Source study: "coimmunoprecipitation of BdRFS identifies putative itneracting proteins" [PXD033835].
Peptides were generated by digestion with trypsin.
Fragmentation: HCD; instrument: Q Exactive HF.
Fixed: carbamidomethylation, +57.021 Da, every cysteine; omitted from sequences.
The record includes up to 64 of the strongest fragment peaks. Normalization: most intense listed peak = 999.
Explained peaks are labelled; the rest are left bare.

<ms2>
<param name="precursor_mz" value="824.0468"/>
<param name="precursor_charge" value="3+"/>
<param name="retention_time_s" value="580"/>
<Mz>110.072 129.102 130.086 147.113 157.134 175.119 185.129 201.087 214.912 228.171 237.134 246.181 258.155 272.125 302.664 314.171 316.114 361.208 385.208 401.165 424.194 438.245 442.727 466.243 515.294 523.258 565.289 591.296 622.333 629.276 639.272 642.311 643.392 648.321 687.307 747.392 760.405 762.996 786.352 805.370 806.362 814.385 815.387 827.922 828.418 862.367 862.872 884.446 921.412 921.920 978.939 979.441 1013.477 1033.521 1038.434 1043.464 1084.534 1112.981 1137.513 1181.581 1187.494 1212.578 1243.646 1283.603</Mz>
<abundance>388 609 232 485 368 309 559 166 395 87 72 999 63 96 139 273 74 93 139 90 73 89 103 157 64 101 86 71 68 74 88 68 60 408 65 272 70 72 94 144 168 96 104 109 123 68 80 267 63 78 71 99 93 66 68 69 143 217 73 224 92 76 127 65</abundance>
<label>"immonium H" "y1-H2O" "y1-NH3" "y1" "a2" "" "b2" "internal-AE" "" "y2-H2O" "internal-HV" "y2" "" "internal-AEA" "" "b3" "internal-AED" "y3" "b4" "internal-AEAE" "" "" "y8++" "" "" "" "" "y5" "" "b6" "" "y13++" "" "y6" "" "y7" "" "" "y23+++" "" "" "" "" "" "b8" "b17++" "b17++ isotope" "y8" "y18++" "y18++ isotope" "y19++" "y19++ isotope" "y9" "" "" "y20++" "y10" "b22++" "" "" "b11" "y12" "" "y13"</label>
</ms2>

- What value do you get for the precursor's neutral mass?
  Computed: 2469.119 Da. Method: (m/z − 1.00728) × 3.

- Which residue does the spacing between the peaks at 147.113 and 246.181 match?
  It works out to 99.068, which fits valine (V) (residue mass 99.068).

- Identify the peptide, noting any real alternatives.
  IAEAEDAKEDDAGAAEHVGTEDVK (high)